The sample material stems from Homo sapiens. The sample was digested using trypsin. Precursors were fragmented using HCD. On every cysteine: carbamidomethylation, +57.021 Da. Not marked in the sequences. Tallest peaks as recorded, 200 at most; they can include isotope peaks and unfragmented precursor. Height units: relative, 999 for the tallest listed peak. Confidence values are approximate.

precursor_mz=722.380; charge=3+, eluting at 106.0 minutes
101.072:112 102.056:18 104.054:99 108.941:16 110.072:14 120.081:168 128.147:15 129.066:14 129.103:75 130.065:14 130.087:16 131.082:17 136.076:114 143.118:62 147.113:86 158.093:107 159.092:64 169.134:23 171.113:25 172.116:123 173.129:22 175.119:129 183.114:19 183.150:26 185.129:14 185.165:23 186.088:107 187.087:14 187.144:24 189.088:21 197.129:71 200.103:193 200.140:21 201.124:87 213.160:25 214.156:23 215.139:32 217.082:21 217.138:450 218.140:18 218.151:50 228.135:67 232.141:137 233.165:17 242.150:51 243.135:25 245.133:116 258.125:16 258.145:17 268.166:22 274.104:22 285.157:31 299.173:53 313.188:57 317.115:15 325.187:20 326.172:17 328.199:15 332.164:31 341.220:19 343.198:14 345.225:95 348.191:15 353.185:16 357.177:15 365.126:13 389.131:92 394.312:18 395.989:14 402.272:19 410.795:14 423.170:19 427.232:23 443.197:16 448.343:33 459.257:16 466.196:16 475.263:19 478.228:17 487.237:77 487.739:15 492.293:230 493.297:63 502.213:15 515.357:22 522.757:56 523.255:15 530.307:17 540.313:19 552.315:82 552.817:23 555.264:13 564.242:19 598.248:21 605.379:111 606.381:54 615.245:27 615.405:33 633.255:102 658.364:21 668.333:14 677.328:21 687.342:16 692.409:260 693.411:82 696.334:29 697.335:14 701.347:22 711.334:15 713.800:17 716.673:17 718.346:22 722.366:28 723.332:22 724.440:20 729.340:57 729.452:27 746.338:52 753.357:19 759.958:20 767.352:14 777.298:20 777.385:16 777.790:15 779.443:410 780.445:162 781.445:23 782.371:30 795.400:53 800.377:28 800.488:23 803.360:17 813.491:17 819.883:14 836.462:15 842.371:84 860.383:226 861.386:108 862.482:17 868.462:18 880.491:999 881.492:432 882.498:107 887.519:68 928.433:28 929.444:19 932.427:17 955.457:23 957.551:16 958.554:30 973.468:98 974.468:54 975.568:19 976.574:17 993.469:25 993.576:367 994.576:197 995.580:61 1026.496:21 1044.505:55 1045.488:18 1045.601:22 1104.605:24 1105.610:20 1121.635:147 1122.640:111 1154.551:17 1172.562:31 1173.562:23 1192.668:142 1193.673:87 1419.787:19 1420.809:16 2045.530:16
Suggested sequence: MISEGDIGGIAQITSSLFLGR
Confidence: 99%
Mods: none
Elemental formula: C94H157N25O31S
Theoretical neutral mass: 2164.1198 Da
Bonds covered: 17 of 20
Source protein: Dual specificity protein phosphatase 14 (DUSP14, O95147)
Residues: 18-38
Protein's organism: Homo sapiens
Peak identities: immonium Q (101.07); immonium E (102.06); immonium M (104.05); immonium F (120.08); internal-IG-28 (143.12); y1-17 (158.09); internal-IG (171.11); internal-IS-28 (173.13); y1 (175.12); internal-IS-18 (183.11); internal-IA (185.13); internal-IT-28 (187.14); internal-TS (189.09); internal-IT-18 (197.13); internal-AQ (200.10); internal-IS (201.12); internal-QI-28 (214.16); internal-IT (215.14); internal-SE (217.08); a2 (217.14); a2 13C (218.14); internal-IGG (228.14); y2 (232.14); internal-QI (242.15); b2 (245.13); internal-SEG (274.10); internal-GGIA (299.17); internal-IAQ (313.19); internal-QIT-18 (325.19); y3-17 (328.20); b3 (332.16); internal-IGGI (341.22); internal-QIT (343.20); y3 (345.23); internal-SLF (348.19); internal-SEGD (389.13); b4-18 (443.20); y4-17 (475.26); y4 (492.29); y4 13C (493.30); y10-18^2 (552.32); y10-18^2 13C (552.82); y5 (605.38); y5 13C (606.38); b6-18 (615.25); b6 (633.26); y6 (692.41); y6 13C (693.41); a7 (718.35); b7 (746.34); y7 (779.44); y7 13C (780.45); y7 13C2 (781.45); b8 (803.36); b9-18 (842.37); b9 (860.38); b9 13C (861.39); y8-18 (862.48); y8 (880.49); y8 13C (881.49); y8 13C2 (882.50); b10-18 (955.46); b10 (973.47); b10 13C (974.47); y9-18 (975.57); y9-18 13C (976.57); y9 (993.58); y9 13C (994.58); y9 13C2 (995.58); b11-18 (1026.50); b11 (1044.51); y10-17 (1104.61); y10-17 13C (1105.61); y10 (1121.64); y10 13C (1122.64); b12-18 (1154.55); b12 (1172.56); b12 13C (1173.56); y11 (1192.67); y11 13C (1193.67); y14 (1419.79)